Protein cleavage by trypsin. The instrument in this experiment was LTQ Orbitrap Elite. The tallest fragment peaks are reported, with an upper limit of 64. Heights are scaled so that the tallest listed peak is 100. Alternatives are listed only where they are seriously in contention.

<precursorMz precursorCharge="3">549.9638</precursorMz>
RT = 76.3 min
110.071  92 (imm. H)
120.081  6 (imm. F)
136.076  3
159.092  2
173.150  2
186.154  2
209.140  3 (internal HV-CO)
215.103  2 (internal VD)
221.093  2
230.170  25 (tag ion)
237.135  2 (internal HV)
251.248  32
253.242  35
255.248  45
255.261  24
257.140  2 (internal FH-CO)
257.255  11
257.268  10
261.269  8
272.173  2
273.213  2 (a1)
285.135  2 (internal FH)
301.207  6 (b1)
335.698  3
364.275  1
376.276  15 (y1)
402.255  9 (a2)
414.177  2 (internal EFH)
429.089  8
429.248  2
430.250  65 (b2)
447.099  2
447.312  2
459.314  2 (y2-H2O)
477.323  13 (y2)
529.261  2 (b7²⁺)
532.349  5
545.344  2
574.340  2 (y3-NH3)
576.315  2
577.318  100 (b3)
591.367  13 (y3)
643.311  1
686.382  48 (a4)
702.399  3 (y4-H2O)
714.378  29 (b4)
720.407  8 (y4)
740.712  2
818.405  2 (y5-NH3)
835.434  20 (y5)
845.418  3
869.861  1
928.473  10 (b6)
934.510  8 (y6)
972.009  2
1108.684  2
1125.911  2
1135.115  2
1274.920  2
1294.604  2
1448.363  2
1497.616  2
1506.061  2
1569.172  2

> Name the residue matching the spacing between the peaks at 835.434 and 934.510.
For a gap of 99.076, the match is valine (V), with residue mass 99.068.

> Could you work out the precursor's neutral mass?
Mass (neutral) 1646.870 Da, computed as (m/z − 1.00728) × 3.

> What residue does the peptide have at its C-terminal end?
Lysine [K].

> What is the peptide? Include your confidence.
(tmt)-AEFHVDENTK(tmt)
How sure: secure
Alternatives: none

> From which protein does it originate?
Serpin domain-containing protein (A0A3Q2DLZ7), residues 218 to 227.

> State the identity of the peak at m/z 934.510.
Ion: y6. m/z: 934.510. Corresponds to the last 6 residues (VDENTK), charge 1+.